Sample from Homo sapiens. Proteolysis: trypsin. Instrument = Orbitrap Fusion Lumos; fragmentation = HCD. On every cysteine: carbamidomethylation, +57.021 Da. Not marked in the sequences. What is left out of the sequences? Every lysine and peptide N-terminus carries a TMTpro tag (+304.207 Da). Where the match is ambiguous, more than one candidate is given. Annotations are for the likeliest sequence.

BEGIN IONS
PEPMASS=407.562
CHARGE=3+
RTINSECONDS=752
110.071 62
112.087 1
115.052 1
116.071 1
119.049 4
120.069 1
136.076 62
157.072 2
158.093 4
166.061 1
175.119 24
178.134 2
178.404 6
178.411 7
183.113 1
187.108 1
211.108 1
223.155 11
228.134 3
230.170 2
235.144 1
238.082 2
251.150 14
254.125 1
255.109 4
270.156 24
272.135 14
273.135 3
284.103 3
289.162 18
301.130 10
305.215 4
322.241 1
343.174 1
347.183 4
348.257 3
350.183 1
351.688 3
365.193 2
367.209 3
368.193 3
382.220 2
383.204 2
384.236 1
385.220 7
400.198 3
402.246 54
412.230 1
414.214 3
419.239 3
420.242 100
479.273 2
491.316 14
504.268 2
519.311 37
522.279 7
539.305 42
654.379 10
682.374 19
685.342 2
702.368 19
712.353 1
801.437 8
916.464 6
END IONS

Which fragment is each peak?
imm(H) = 110.071; imm(R-NH3) = 112.087; imm(Y) = 136.076; y1-NH3 = 158.093; y1 = 175.119; internal HL-CO = 223.155; internal LN = 228.134; internal HL = 251.150; y4 2+ = 270.156; y2-NH3 = 272.135; internal YH-CO = 273.135; y2 = 289.162; internal YH = 301.130; whole tag = 305.215; y5-NH3 2+ = 343.174; y5 2+ = 351.688; internal HLN = 365.193; y3-H2O = 384.236; y3-NH3 = 385.220; internal VYH = 400.198; y3 = 402.246; internal YHL = 414.214; b1 = 420.242; a2 = 491.316; b2 = 519.311; y4-NH3 = 522.279; y4 = 539.305; a3 = 654.379; b3 = 682.374; y5-NH3 = 685.342; y5 = 702.368; y6 = 801.437

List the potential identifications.
1. DVYHLNR: 0.99

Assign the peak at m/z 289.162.
What appears at m/z 289.162 is y2, namely the last 2 residues (NR), charge 1+.